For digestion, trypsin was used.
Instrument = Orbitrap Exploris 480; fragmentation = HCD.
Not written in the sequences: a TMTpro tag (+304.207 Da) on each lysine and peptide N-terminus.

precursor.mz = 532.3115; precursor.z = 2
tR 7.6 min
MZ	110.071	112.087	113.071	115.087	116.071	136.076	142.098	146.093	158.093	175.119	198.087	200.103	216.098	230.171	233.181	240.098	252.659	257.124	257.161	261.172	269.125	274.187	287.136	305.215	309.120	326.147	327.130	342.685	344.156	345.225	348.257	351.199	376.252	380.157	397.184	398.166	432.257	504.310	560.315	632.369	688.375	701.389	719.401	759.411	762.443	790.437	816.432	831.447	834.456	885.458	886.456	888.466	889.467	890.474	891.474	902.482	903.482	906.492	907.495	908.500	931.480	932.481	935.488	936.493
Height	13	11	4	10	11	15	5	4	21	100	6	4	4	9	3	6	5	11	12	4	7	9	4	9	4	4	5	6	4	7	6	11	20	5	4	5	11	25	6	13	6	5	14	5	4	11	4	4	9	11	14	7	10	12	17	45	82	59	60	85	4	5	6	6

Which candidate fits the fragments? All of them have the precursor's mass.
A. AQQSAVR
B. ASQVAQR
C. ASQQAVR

Final answer: A, AQQSAVR.

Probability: 99%
Ion assignments:
175.119,y1
274.187,y2
345.225,y3
432.257,y4
560.315,y5
688.375,y6
376.252,b1
504.310,b2
632.369,b3
719.401,b4
790.437,b5
158.093,y1-NH3
257.161,y2-NH3
701.389,b4-H2O
348.257,a1
762.443,a5
269.125,internal-QSA-H2O
287.136,internal-QSA
326.147,internal-QQS-H2O
344.156,internal-QQS
112.087,Imm-R-NH3
305.215,tag ion